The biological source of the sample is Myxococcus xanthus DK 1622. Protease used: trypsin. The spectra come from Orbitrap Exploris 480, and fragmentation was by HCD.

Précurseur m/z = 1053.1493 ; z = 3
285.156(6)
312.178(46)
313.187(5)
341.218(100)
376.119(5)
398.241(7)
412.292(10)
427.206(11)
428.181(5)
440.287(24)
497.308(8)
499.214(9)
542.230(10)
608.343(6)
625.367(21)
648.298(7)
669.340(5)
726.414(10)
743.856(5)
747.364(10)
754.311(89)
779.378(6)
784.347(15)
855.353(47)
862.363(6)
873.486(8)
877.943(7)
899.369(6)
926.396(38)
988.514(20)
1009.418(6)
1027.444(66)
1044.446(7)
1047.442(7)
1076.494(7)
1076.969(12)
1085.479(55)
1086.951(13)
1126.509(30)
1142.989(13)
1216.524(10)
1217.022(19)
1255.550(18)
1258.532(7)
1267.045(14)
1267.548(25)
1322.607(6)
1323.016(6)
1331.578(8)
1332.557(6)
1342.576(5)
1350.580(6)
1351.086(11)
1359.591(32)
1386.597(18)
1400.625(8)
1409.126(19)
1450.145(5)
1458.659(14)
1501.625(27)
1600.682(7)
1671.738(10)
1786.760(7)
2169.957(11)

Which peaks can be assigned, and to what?
312.178 → y2
427.206 → y3
542.230 → y4
754.311 → y6
855.353 → y7
428.181 → y7^2
926.396 → y8
1027.444 → y9
1126.509 → y10
1255.550 → y11
1386.597 → y12
1501.625 → y13
1600.682 → y14
1671.738 → y15
1786.760 → y16
2169.957 → y20
1085.479 → y20^2
1142.989 → y21^2
1216.524 → y22^2
1267.045 → y23^2
1359.591 → y25^2
1409.126 → y26^2
1458.659 → y27^2
341.218 → b3
440.287 → b4
497.308 → b5
625.367 → b6
726.414 → b7
873.486 → b8
988.514 → b9
1009.418 → y9-18
1076.969 → y20-17^2
1258.532 → y23-17^2
1350.580 → y25-18^2
1351.086 → y25-17^2
1400.625 → y26-17^2
1450.145 → y27-17^2
608.343 → b6-17
412.292 → a4
285.156 → int. VGQ
376.119 → int. DME
499.214 → int. PNTAD
1217.022 → y22^2+i
1267.548 → y23^2+i

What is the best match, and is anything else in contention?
{"LQVVGQTFDPNTADAVDMEVTATPDDDHR": "99%"}

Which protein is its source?
Protein GrpE (grpE, Q1D4B8), residues 149 to 177.

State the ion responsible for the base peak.
The m/z 341.218 peak is b3, meaning the first 3 residues (LQV), charge 1+.